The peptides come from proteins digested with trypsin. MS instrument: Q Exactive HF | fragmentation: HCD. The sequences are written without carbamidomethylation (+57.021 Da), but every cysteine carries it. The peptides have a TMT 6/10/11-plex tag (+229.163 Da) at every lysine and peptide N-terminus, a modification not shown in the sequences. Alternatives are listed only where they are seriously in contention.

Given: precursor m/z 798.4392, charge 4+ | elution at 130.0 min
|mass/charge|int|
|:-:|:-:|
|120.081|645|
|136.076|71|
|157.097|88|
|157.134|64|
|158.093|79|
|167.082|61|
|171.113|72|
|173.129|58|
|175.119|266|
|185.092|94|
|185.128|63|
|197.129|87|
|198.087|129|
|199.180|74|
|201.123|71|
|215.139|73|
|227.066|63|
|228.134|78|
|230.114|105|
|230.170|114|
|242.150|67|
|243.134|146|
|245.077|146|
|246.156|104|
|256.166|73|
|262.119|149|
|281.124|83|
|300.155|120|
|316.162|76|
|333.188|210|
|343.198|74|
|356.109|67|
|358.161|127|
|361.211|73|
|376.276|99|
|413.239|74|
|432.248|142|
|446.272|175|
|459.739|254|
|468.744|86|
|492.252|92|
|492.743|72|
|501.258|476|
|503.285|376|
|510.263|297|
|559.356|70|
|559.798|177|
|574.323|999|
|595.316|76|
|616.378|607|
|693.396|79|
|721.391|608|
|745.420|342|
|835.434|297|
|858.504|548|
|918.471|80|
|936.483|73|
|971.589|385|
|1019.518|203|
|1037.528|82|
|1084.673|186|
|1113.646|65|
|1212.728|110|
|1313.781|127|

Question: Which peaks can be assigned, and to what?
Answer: y1 (175.119), y2 (246.156), y3 (333.188), y4 (446.272), y5 (559.356), y6 (616.378), y7 (745.420), y8 (858.504), y9 (971.589), y10 (1084.673), y11 (1212.728), y12 (1313.781), b1 (361.211), b2 (432.248), b3 (503.285), b4 (574.323), b5 (721.391), b6 (835.434), b7 (936.483), b8 (1037.528), y1-NH3 (158.093), y3-NH3 (316.162), b7-H2O (918.471), b8-H2O (1019.518), a5 (693.396), int. AL-CO (157.134), int. VA (171.113), int. TV-CO (173.129), int. AL (185.128), int. LT-H2O (197.129), int. TV (201.123), int. LT (215.139), int. ED-H2O (227.066), int. TQ (230.114), int. QL (242.150), int. LE (243.134), int. ED (245.077), int. AAL (256.166), int. FN (262.119), int. LEG (300.155), int. LTQ (343.198), int. LED (358.161), int. ILEG (413.239), imm F (120.081), cleaved tag (230.170)

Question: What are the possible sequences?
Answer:
#1 MAAAFNTTVAALEDELTQLILEGLISAR, probability 99%

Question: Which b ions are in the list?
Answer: b1, b2, b3, b4, b5, b6, b7 and b8.

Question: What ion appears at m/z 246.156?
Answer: m/z 246.156 is due to y2, that is, the last 2 residues (AR), charge 1+.

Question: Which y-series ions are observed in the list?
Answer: y1, y2, y3, y4, y5, y6, y7, y8, y9, y10, y11 and y12.